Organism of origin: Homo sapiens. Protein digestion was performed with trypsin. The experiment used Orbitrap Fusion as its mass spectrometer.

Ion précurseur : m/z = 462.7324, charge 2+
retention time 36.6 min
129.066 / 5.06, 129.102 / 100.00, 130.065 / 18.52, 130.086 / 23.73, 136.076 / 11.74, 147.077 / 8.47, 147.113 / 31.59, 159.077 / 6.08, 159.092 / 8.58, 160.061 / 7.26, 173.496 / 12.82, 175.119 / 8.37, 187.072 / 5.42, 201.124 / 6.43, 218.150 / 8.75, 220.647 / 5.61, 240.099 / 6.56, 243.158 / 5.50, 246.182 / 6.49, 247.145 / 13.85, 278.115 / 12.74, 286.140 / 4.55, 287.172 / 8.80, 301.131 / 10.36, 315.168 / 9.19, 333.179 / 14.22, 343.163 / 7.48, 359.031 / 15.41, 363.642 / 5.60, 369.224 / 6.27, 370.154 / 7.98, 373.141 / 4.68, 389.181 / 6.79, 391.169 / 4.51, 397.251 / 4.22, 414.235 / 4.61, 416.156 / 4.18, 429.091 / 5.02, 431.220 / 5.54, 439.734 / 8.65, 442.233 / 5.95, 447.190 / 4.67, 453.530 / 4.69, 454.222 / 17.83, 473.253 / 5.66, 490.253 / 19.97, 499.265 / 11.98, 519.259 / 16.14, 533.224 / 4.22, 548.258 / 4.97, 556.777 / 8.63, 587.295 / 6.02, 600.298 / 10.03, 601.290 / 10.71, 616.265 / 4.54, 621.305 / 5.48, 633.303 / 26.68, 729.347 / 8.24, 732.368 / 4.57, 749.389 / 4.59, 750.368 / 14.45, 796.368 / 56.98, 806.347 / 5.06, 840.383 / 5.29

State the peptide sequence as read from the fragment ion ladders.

Precursor (2+) at m/z 462.7324: neutral mass 923.450 Da.

The y ladder begins at 19.018 (water plus a proton) and is read from the C-terminus:
y1 147.113: +128.095 = K
y2 218.150: +71.037 = A
y3 333.179: +115.029 = tentatively D
y4 519.259: +186.080 = W
y5 633.303: +114.044 = N
y6 796.368: +163.065 = Y
Between the last y ion and the whole peptide (MH+): 128.09 = K

Sequence with mass gaps: KYNW(115.029 Da)AK.

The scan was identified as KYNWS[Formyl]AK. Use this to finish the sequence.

115.029 Da is S[Formyl], whose residues add up to 115.027.
Calculated mass 923.450 Da; observed 923.450 Da.

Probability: 90%
Peak identities: 129.102 -> y1-H2O; 130.086 -> y1-NH3; 136.076 -> imm(Y); 147.113 -> y1; 159.092 -> imm(W); 201.124 -> y2-NH3; 218.150 -> y2; 315.168 -> y3-H2O; 333.179 -> y3; 389.181 -> b3-NH3; 416.156 -> internal NWS[Formyl]; 454.222 -> p-NH3^2; 519.259 -> y4; 633.303 -> y5; 796.368 -> y6